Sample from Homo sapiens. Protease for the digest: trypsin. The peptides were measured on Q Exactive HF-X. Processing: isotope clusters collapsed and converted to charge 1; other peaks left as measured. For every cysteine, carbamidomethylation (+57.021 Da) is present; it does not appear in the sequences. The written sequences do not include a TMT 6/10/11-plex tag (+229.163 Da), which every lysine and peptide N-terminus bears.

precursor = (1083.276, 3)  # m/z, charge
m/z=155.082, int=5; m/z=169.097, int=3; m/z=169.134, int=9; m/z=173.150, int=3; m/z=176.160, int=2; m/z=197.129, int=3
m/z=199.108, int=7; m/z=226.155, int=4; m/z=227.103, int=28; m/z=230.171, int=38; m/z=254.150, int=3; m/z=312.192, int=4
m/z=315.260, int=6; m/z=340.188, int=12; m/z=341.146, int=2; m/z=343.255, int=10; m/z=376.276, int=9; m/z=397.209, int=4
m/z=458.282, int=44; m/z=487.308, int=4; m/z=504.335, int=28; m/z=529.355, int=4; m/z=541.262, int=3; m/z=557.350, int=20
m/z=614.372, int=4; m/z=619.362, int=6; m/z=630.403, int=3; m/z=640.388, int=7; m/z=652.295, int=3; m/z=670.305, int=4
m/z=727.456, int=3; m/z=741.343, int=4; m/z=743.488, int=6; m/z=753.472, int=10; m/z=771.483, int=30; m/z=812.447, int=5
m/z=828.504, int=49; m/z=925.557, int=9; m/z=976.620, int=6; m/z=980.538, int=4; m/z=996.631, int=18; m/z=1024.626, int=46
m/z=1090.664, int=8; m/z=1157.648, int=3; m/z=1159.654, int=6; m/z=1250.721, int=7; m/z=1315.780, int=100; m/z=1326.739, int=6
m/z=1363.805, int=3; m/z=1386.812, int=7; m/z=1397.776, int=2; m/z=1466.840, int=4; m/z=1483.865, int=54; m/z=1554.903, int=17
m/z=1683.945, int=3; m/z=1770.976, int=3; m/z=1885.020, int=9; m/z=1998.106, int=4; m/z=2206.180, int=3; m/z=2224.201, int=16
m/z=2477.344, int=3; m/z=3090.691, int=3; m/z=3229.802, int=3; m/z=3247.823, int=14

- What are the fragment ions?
  y1 376.276; y2 504.335; y3 619.362; y4 976.620; y5 1090.664; y7 1315.780; y8 1386.812; y9 1483.865; y10 1554.903; y11 1683.945; y12 1770.976; y14 1885.020; y15 1998.106; y17 2224.201; y20 2477.344; b1 343.255; b2 458.282; b3 557.350; b5 771.483; b6 828.504; b7 925.557; b8 1024.626; b10 1250.721; b11 1363.805; y2-NH3 487.308; y9-NH3 1466.840; y17-H2O 2206.180; b4-H2O 640.388; b5-H2O 753.472; a1 315.260; a3 529.355; a5 743.488; a8 996.631; parent 3247.823; int GP 155.082; int AP 169.097; int PV-CO 169.134; int PV 197.129; int PE-CO 199.108; int PE 227.103; int GPV 254.150; int PEI 340.188; int PEIG 397.209; int PEIGGS 541.262; int PQNKD 812.447; whole tag 230.171

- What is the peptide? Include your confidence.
  #1 LDVTLGPVPEIGGSEAPAPQNKDQK (near certain)

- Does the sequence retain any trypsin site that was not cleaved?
  1 found, after K22.

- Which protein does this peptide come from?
  Probable rRNA-processing protein EBP2 (EBNA1BP2, Q99848), residues 70 to 94.

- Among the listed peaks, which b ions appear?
  b1, b2, b3, b5, b6, b7, b8, b10 and b11.

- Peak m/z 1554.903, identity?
  Peak at m/z 1554.903, assigned y10: the last 10 residues (APAPQNKDQK), charge 1+.